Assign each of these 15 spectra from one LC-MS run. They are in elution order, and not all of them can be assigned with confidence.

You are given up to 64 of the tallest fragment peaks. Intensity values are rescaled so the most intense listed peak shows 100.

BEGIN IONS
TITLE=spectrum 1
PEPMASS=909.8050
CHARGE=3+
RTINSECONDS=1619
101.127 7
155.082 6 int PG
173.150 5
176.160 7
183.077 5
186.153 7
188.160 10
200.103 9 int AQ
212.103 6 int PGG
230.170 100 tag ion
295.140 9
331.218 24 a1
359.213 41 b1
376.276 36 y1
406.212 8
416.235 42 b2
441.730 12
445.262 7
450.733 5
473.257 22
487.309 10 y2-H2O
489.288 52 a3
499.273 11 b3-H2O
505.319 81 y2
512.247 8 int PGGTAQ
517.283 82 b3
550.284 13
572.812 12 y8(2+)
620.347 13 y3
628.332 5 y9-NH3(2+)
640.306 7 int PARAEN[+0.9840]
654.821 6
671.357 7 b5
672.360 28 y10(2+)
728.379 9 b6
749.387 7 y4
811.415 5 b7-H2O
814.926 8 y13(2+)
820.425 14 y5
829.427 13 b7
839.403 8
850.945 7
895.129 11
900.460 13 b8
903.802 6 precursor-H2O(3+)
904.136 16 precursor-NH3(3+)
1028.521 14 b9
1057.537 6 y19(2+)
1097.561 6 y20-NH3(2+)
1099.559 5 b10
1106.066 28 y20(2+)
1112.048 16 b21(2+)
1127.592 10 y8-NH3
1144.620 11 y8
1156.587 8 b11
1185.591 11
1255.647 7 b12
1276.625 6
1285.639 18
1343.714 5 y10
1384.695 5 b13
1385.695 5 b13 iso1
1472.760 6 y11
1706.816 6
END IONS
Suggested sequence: [+229.1629]-EGTPGGTAQAGVEAQPARAEN[+0.9840]EK[+229.1629]
Chance of being right: 99%
Protein: Ryanodine receptor 1 (Ryr1, E9PZQ0) | Species: Mus musculus | Order not fixed by the main ion series: A14-Q15, P16-R18

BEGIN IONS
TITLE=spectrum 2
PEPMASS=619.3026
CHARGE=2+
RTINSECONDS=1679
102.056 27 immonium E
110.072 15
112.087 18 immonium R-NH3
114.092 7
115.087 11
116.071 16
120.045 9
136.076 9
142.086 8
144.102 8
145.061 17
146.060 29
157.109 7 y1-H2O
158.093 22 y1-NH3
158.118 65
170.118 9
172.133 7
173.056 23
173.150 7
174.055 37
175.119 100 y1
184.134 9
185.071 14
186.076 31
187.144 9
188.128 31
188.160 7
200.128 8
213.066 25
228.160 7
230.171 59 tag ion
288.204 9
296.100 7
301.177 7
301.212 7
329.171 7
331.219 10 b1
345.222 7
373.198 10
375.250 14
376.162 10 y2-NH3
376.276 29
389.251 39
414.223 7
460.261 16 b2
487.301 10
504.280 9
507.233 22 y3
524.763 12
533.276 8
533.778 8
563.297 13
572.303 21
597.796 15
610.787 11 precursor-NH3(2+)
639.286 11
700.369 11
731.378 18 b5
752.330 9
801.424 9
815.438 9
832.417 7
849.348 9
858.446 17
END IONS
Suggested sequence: [+229.1629]-TEVGDNW[+31.9898]R
Chance of being right: 90%
Protein: Protein Hook homolog 3 (Hook3, Q8BUK6) | Species: Mus musculus | Order not fixed by the main ion series: V3-D5, N6-W7

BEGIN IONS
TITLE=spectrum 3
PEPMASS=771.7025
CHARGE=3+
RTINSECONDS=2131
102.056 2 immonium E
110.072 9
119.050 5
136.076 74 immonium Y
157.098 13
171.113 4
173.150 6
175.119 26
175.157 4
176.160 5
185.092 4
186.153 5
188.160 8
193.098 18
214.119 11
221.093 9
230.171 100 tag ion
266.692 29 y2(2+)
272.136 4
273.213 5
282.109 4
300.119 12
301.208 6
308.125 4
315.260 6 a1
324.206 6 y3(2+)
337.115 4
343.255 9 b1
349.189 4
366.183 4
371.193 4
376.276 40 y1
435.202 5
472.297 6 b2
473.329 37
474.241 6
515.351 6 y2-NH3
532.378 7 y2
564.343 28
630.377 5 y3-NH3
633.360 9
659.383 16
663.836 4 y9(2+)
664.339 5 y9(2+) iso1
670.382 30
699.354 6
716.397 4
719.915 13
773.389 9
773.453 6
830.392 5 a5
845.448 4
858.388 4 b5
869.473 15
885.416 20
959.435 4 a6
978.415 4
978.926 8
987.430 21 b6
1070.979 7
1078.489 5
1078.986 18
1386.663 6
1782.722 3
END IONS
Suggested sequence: [+229.1629]-LED[-18.0106]EC[+57.0215]EYAC[+57.0215]GVEDRK[+229.1629]
Chance of being right: 75%
Close rivals: [+229.1629]-LEDE[-18.0106]C[+57.0215]EYAC[+57.0215]GVEDRK[+229.1629] (10%)
Same sequence; the site is what is uncertain.
Protein: Titin (Ttn, A2ASS6) | Species: Mus musculus

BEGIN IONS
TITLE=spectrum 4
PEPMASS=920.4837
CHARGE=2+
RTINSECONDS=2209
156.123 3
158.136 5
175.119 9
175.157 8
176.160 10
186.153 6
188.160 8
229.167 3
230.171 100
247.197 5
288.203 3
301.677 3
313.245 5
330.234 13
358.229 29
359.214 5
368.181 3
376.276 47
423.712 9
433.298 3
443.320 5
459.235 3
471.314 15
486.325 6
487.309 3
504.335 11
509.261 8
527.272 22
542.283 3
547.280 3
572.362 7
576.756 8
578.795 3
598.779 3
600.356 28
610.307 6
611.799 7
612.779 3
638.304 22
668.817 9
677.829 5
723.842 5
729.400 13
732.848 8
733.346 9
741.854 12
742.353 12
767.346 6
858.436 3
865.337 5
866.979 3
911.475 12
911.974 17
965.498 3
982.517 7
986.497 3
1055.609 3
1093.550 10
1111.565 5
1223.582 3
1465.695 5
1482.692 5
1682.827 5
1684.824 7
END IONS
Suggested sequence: not identified

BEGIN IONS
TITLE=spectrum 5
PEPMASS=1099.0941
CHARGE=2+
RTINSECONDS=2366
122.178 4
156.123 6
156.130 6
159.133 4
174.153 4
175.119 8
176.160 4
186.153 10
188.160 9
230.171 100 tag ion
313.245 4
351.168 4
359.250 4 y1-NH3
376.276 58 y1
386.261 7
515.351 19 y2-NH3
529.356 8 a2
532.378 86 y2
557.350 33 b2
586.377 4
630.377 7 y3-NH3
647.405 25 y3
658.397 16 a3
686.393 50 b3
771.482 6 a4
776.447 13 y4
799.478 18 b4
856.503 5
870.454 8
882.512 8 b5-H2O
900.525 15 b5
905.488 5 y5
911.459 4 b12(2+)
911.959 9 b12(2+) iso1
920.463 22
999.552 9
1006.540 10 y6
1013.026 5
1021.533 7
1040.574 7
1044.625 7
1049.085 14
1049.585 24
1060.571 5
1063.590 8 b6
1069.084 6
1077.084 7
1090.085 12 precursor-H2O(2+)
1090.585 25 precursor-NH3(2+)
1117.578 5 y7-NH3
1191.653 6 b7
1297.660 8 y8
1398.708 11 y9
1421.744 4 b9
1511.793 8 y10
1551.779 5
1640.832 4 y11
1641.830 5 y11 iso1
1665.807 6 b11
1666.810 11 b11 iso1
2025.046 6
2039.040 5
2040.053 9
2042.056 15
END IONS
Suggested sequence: [+229.1629]-VK[+100.0160]ELTYQTEEDRK[+229.1629]
Chance of being right: 90%
Order not fixed by the main ion series: V1-K2

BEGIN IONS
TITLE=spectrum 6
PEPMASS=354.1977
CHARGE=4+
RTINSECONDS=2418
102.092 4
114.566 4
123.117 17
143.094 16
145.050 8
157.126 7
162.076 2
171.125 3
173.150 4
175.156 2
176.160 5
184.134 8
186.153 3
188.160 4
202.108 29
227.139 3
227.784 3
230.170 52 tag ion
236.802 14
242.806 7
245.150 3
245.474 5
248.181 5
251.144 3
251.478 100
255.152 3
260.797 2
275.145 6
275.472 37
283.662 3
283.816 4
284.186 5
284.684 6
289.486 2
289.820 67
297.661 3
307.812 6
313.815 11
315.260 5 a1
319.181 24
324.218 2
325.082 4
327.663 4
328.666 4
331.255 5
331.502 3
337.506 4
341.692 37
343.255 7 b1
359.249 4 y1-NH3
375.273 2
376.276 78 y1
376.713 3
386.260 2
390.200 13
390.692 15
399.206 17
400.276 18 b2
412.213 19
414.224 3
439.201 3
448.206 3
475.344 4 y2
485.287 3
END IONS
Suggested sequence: [+229.1629]-LGVTADDVK[+229.1629] with a calcium ion in place of two protons (+37.947 Da) (unlocalised)
Chance of being right: 90%
Protein: Malate dehydrogenase, cytoplasmic (Mdh1, P14152) | Species: Mus musculus

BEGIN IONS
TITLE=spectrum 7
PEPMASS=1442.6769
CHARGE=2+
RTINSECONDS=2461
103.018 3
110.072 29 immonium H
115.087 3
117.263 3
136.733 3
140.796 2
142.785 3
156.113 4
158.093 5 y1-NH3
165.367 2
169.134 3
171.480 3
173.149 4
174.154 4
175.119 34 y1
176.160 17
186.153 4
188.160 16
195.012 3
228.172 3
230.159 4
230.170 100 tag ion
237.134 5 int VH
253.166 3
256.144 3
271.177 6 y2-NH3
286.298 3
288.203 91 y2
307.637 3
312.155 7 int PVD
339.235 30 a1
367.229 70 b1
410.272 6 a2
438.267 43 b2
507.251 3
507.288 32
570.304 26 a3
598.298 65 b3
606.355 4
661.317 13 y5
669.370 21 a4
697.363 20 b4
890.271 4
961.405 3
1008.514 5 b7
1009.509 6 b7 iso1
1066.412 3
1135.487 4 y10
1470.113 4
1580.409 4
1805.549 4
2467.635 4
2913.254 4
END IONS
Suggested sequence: [+229.1629]-HAC[+57.0215]VPVDFEEVHVSSNADEEDIR as its M+1 isotope
Chance of being right: 90%
Protein: Isocitrate dehydrogenase [NAD] subunit gamma 1, mitochondrial (Idh3g, P70404) | Species: Mus musculus | Order not fixed by the main ion series: P5-D7, F8-V13, S14-D18, E19-D21

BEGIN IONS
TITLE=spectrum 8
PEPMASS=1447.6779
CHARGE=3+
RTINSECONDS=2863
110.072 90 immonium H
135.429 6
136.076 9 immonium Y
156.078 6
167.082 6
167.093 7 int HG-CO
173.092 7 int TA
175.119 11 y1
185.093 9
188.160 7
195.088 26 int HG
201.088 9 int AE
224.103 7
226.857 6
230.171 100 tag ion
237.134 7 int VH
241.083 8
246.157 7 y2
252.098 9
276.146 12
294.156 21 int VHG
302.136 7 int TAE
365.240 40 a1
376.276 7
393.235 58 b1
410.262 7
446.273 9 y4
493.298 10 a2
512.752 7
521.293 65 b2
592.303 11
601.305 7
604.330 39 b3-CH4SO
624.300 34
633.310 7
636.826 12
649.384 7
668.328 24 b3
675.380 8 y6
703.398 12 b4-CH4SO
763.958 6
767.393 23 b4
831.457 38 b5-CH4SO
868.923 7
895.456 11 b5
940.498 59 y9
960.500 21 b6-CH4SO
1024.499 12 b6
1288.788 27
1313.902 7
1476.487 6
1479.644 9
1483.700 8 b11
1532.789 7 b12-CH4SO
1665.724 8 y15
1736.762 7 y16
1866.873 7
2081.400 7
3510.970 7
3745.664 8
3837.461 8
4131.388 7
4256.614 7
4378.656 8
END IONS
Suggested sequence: [+229.1629]-YQM[+15.9949]VQEGTTAELLVHGVEQEDAGEYTC[+57.0215]DAGHTQSIAR as its M+2 isotope
Chance of being right: 90%
Protein: Obscurin (Obscn, A2AAJ9) | Species: Mus musculus | Order not fixed by the main ion series: G7-E11, L12-D21, G23-D28, A29-H31, T32-Q33, S34-I35

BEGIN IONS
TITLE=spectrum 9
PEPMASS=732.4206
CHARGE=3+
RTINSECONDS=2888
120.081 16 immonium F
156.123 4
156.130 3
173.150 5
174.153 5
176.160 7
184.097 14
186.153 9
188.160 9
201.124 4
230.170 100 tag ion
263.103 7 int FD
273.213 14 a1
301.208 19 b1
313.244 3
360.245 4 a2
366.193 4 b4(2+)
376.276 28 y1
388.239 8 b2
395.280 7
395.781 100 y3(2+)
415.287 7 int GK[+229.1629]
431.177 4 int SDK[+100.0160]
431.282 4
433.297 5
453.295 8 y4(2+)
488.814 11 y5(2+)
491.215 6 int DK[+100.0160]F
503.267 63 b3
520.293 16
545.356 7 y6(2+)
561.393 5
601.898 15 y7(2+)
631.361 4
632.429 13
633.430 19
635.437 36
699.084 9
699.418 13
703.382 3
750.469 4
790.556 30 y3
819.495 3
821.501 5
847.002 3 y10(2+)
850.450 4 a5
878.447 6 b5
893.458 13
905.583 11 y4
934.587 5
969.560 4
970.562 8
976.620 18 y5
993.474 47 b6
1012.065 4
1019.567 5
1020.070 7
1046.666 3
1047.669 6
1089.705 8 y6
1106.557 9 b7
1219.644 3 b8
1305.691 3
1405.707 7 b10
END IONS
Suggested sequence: [+229.1629]-ASDK[+100.0160]FDIIADGK[+229.1629]K[+229.1629]
Chance of being right: 85%
Protein: Titin (Ttn, A2ASS6) | Species: Mus musculus | Order not fixed by the main ion series: G11-K12

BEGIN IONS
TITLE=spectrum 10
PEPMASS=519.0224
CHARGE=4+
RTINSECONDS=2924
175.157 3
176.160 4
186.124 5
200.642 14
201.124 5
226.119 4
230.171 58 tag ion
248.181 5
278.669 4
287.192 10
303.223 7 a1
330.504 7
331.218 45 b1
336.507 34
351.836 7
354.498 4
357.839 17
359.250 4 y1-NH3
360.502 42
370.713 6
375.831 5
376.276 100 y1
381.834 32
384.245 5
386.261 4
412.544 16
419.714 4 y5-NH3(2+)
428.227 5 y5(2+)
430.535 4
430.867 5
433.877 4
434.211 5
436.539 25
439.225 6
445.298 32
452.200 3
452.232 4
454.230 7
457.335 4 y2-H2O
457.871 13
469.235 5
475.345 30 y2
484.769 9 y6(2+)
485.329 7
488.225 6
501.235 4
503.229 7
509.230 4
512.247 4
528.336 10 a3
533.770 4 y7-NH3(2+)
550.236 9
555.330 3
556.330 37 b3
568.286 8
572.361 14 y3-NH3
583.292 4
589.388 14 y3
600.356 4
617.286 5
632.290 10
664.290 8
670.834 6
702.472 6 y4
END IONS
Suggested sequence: [+229.1629]-TPQISM[+15.9949]SDIDLNVK[+229.1629] with a calcium ion in place of two protons (+37.947 Da) (unlocalised)
Chance of being right: 90%
Protein: AHNAK nucleoprotein (Ahnak, E9Q616) | Species: Mus musculus

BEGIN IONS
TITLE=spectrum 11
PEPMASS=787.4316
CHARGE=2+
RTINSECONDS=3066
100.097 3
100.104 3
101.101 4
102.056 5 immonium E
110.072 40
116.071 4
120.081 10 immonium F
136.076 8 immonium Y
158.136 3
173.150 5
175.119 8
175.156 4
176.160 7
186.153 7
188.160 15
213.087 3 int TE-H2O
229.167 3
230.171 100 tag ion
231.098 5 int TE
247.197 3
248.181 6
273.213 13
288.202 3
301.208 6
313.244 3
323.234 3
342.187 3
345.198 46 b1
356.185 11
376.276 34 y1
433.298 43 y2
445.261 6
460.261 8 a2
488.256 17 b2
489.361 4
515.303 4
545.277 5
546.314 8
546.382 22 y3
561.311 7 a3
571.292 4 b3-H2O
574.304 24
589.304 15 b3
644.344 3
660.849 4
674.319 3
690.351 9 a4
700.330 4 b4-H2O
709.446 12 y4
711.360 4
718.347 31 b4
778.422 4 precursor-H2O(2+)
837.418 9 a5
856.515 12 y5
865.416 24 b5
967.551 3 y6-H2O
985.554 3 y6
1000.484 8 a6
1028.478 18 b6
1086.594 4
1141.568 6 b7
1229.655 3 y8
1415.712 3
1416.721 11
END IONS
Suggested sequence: [+229.1629]-DE[+14.0157]TEFYLGK[+229.1629]
Chance of being right: 90%
Protein: Large ribosomal subunit protein eL33 (Rpl35a, O55142) | Species: Mus musculus | Order not fixed by the main ion series: none

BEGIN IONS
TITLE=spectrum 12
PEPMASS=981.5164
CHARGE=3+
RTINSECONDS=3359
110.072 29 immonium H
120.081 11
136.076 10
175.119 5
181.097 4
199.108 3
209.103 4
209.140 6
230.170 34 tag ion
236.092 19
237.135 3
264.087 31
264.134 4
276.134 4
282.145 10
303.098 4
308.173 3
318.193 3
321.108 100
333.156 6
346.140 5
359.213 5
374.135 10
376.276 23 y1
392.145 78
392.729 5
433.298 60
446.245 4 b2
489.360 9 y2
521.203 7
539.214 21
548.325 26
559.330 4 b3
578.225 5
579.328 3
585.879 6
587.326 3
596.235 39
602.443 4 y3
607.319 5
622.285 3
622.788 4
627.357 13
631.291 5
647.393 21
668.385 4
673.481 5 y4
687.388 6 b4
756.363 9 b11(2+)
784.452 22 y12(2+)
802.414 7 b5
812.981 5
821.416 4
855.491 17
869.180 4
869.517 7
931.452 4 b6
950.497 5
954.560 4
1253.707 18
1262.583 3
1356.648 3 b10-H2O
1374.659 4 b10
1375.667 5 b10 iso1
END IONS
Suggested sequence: [+229.1629]-SELQDEENSLHVVVNC[+57.0215]GEALLK[+229.1629] as its M+1 isotope
Chance of being right: 95%
Protein: E3 ubiquitin-protein ligase UBR3 (Ubr3, Q5U430) | Species: Mus musculus | Order not fixed by the main ion series: S1-E2, E7-L10, V12-E18

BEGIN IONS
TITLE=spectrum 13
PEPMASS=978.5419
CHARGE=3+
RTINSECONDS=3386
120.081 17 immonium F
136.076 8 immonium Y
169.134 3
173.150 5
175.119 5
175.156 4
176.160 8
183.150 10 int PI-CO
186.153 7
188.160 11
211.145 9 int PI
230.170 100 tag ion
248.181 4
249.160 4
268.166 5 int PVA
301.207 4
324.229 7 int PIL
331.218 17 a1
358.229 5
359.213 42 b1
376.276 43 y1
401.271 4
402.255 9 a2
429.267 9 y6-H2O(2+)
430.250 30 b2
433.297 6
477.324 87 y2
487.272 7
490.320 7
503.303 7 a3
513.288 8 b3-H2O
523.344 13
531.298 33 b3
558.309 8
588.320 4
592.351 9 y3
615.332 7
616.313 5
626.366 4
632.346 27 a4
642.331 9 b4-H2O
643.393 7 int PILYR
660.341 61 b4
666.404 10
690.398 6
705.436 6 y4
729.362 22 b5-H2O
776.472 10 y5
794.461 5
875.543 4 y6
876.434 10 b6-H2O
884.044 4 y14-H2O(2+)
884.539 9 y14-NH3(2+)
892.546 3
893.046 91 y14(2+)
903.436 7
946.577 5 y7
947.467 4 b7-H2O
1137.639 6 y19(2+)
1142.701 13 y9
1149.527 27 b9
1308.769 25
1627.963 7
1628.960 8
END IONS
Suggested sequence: [+229.1629]-EATESFASD[-18.0106]PILYRPVAVALDTK[+229.1629]
Chance of being right: 45%
Close rivals: [+229.1629]-EATES[-18.0106]FASDPILYRPVAVALDTK[+229.1629] (30%); [+229.1629]-EATESFAS[-18.0106]DPILYRPVAVALDTK[+229.1629] (10%)
Same sequence; the site is what is uncertain.
Protein: Pyruvate kinase PKM (Pkm, P52480) | Species: Mus musculus

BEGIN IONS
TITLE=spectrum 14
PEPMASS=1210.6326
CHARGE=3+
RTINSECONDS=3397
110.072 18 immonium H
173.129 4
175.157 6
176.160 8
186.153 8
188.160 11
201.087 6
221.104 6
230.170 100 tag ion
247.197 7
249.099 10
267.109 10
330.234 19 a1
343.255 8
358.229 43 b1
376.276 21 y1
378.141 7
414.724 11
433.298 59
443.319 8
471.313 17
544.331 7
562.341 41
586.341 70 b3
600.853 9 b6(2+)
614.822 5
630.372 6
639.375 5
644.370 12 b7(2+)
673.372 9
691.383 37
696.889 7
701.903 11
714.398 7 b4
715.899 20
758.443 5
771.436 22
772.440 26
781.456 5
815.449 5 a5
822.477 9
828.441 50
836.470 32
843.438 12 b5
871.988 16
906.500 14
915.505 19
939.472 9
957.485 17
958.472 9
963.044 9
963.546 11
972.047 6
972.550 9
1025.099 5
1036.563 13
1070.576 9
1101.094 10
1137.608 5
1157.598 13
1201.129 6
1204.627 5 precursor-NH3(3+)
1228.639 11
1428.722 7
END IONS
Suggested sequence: [+229.1629]-QVEQEK[+229.1629]SDLQAALEEVEGSLEHEESK[+229.1629] as its M+1 isotope
Chance of being right: 75%

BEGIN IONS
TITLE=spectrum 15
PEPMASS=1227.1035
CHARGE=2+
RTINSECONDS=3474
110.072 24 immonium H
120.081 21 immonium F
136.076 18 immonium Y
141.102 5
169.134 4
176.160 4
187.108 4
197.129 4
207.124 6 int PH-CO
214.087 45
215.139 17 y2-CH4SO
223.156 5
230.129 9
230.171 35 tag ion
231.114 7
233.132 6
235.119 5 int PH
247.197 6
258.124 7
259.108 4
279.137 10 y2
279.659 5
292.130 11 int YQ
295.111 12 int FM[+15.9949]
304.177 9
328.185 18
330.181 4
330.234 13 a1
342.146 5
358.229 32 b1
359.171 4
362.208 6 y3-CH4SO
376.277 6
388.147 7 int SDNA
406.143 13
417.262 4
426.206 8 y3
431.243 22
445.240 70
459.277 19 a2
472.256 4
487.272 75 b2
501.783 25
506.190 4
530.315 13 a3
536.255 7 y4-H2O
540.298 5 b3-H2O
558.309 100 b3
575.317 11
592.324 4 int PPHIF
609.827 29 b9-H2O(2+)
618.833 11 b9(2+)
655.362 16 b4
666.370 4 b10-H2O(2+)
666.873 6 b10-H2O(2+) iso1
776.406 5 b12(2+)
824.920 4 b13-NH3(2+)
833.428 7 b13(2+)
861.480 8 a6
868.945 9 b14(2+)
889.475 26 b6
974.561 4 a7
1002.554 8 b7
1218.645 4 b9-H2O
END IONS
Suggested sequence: [+229.1629]-QEAPPHIFSISDNAYQFM[+15.9949]L
Chance of being right: 99%
Order not fixed by the main ion series: P5-H6, F8-S9, I10-D12, Y15-Q16, M18-L19

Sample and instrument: Source species: Mus musculus. Muscle cryosections lysed in SDS, filter-aided digestion with trypsin, TMT10plex labelling, IPG-IEF pH 3.7-4.9 peptide fractionation; nanoLC C18 with DMSO/formic acid gradient, Q Exactive data-dependent top-5 HCD. Recorded for this sample: strain: C57BL/6 background; material: tibialis anterior muscle; health: mixed: healthy and Duchenne muscular dystrophy models; time: 16 weeks of age; multiplexed genotypes: wild type, mdx, mdx52 (3 mice each); fraction: IEF fraction 33. Digestion was done with trypsin. Peptides were fragmented with HCD and the spectra were recorded on Q Exactive.